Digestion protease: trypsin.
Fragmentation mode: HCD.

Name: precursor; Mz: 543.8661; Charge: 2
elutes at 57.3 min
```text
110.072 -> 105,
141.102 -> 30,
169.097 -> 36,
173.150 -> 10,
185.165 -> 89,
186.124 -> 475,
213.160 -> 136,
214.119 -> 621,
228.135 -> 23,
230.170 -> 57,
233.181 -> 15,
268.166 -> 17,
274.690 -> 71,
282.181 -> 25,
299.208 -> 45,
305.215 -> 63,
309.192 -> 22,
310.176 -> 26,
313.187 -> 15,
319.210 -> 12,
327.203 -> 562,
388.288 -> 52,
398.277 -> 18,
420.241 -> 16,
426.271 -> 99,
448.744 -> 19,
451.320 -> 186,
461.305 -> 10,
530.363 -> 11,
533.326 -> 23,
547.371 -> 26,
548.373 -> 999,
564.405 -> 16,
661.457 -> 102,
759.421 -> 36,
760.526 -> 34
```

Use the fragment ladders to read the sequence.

Precursor m/z = 543.8661, charge = 2+, neutral mass = 1085.718 Da.

Starting from water plus a proton (19.018), the y series reads from the C-terminus:
y1 451.320: +432.302 = K(+304.21)
y2 548.373: +97.053 = P
y3 661.457: +113.084 = L/I
y4 760.526: +99.069 = V
Step from the final y ion to the whole peptide (MH+): 326.20 = residues not identified by this step

b ions read from the N-terminal end; the starting point is a proton (1.007):
b2 214.119: +213.112 = possibly G + R, or N + V
b3 327.203: +113.084 = L/I
b4 426.271: +99.068 = V
Mass difference, last b ion to MH+ minus H2O: 642.44 = residues not identified by this step

These steps get as far as [213.112]LVLPK[TMTpro], leaving the gaps open. Any L could be I.

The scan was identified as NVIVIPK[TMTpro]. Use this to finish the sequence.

213.112 Da is NV, whose residues add up to 213.111.
The whole peptide comes to 1085.713 Da, against 1085.718 measured.

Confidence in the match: almost certain, 98%
Identified fragments: 548.373 -> y2 | 214.119 -> b2 | 327.203 -> b3 | 186.124 -> a2 | 451.320 -> y1 | 213.160 -> int. VI | 661.457 -> y3 | 426.271 -> b4 | 185.165 -> int. VI-CO | 305.215 -> cleaved tag | 299.208 -> a3 | 760.526 -> y4 | 310.176 -> b3-NH3 | 309.192 -> b3-H2O | 398.277 -> a4 | 530.363 -> y2-H2O